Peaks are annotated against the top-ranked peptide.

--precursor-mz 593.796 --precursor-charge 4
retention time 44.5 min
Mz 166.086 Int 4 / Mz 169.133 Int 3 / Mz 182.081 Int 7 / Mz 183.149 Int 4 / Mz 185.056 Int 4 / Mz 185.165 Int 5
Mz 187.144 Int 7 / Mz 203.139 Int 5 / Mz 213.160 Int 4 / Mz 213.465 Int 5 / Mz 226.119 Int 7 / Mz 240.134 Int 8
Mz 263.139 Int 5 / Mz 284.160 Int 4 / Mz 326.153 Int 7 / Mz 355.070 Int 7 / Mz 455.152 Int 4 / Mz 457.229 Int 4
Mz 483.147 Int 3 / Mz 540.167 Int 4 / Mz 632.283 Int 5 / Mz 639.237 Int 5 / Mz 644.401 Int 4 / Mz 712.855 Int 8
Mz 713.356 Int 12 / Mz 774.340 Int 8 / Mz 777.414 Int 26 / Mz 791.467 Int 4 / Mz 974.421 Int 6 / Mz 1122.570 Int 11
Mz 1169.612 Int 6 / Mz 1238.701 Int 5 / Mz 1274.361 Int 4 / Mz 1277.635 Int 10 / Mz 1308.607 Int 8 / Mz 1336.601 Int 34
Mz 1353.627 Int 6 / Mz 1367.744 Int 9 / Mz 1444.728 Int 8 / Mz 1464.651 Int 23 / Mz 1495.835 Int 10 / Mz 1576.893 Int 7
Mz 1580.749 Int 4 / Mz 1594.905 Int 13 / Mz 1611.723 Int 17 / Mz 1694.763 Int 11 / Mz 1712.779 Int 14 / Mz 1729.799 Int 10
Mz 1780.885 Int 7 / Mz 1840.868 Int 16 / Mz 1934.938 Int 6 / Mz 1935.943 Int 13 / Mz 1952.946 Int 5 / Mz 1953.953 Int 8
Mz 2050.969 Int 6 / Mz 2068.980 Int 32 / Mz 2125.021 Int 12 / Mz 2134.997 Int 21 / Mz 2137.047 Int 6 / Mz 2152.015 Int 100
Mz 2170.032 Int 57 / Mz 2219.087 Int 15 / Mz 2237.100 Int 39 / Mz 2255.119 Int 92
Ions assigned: 203.139 -> y2, 455.152 -> a4, 483.147 -> b4, 540.167 -> b5, 639.237 -> b6, 1308.607 -> a11, 1336.601 -> b11, 1464.651 -> b12, 1611.723 -> b13, 1694.763 -> b14-18, 1712.779 -> b14, 1840.868 -> b15, 1935.943 -> b16-18, 1953.953 -> b16, 2050.969 -> b17-18, 2068.980 -> b17, 2152.015 -> b18-18, 2170.032 -> b18
Sequences that fit:
* DDDHGVKFREHQFTKIDTIA (high, 99%)
Formula: C104H158N30O34
Monoisotopic mass: 2371.1557 Da
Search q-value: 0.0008
Measured neutral mass: 2371.155 Da
Residues the ladder does not order: D1-H4, K7-H11, I19-A20

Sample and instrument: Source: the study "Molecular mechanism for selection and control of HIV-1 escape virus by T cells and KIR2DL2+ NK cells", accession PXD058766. Organisms in this study: Homo sapiens and Human immunodeficiency virus 1. The sample: strain: CD4.221-C*12:02; material: B lymphoblastoid cells; treatment: HIV-1 NL4-3 PolV472A infection; genotype: virus Pol V472A mutant; time: 3 days post infection; extract: HLA class I peptides (W6/32 immunoprecipitation); fraction: odd fraction pool. Protease treatment was omitted before the peptides were measured. The spectra were recorded on Q Exactive HF.